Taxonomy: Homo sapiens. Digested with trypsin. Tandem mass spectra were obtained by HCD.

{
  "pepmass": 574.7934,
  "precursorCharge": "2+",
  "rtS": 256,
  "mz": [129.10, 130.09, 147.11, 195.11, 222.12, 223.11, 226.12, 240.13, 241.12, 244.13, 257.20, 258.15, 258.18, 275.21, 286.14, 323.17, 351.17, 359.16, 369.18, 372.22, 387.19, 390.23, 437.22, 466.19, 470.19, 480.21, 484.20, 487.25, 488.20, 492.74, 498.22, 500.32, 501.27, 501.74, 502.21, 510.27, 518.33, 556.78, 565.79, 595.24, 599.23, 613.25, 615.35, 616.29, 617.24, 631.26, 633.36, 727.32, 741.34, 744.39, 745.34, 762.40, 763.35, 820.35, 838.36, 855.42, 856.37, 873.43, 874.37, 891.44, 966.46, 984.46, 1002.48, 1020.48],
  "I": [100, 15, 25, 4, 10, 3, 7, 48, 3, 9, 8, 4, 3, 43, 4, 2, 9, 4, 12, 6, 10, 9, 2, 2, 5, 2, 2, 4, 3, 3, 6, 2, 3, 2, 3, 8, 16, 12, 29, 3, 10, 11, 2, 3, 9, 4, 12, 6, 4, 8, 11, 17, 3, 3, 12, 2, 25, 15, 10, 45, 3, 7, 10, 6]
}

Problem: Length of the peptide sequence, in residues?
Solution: It has 9 residues.

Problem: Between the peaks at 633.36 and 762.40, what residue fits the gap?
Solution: The match is glutamate (E): gap 129.04, residue mass 129.04.

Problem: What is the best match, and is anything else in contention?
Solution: EKEEDKDKK
Match confidence: high, 99%

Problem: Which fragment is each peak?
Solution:
m/z 129.10: y1-H2O
m/z 130.09: y1-NH3
m/z 147.11: y1
m/z 240.13: b2-H2O
m/z 241.12: b2-NH3
m/z 244.13: DK internal
m/z 257.20: y2-H2O
m/z 258.15: b2
m/z 258.18: y2-NH3
m/z 275.21: y2
m/z 359.16: DKD internal
m/z 369.18: b3-H2O
m/z 372.22: y3-H2O
m/z 387.19: b3
m/z 390.23: y3
m/z 437.22: y7-H2O++
m/z 487.25: DKDK internal
m/z 488.20: EDKD internal
m/z 492.74: b8-H2O++
m/z 498.22: b4-H2O
m/z 500.32: y4-H2O
m/z 501.27: y8-H2O++
m/z 501.74: b8++
m/z 502.21: KEED internal
m/z 510.27: y8++
m/z 518.33: y4
m/z 565.79: precursor-H2O++
m/z 613.25: b5-H2O
m/z 615.35: y5-H2O
m/z 631.26: b5
m/z 633.36: y5
m/z 741.34: b6-H2O
m/z 744.39: y6-H2O
m/z 762.40: y6
m/z 856.37: b7-H2O
m/z 873.43: y7-H2O
m/z 874.37: b7
m/z 891.44: y7
m/z 984.46: b8-H2O
m/z 1002.48: b8